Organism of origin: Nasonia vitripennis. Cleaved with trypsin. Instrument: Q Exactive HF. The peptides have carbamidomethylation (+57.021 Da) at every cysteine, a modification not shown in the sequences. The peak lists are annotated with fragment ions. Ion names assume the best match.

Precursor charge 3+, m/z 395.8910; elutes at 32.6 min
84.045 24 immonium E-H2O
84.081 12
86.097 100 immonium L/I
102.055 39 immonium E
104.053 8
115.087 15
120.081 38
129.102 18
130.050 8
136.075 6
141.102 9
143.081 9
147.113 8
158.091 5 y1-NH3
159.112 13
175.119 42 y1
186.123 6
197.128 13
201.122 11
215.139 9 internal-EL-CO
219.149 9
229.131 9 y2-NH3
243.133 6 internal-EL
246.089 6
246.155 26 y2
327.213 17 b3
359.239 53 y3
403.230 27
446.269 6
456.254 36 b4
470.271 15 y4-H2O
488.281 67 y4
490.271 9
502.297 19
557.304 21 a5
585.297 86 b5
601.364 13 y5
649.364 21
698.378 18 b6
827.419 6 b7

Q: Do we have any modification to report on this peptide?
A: No modification to report.

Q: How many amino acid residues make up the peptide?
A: Peptide length = 10 residues.

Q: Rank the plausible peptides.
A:
#1 RVAEELEIAR [0.99]

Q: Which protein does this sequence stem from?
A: Uncharacterized protein (A0A7M7H8L2), residues 384 to 393 (other genes whose proteins hold it: 17).